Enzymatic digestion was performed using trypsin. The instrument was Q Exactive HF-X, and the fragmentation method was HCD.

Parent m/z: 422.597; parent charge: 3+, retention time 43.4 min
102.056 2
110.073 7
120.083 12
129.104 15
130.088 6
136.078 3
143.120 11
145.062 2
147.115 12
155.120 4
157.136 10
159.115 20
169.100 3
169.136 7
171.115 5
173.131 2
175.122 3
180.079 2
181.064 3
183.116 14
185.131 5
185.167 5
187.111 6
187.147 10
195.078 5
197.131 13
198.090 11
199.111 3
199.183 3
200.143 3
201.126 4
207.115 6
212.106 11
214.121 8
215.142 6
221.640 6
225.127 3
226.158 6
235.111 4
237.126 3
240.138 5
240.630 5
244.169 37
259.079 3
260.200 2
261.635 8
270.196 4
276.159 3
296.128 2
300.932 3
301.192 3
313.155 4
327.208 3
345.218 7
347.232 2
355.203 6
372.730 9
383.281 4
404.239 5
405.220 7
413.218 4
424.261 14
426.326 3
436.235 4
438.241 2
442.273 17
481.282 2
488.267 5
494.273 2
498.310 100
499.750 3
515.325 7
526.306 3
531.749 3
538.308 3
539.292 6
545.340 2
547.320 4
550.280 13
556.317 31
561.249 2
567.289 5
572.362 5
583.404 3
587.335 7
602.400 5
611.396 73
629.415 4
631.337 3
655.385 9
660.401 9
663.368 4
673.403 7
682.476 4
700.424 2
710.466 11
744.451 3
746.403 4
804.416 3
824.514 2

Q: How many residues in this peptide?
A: The peptide is 11 residues long.

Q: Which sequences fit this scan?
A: RLIDIVNPTPK (0.99)

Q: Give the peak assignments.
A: {"129.104": "y1-18", "130.088": "y1-17", "147.115": "y1", "171.115": "int PT-28", "199.111": "int PT", "212.106": "int NP", "214.121": "int VN", "221.640": "y4(2+)", "226.158": "y2-18", "244.169": "y2", "270.196": "b2", "313.155": "int NPT", "327.208": "y3-18", "345.218": "y3", "383.281": "b3", "424.261": "y4-18", "442.273": "y4", "481.282": "b4-17", "498.310": "b4", "538.308": "y5-18", "539.292": "y5-17", "556.317": "y5", "583.404": "a5", "611.396": "b5", "655.385": "y6", "682.476": "a6", "710.466": "b6", "824.514": "b7"}

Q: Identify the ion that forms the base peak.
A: The m/z 498.310 peak is b4, meaning the first 4 residues (RLID), charge 1+.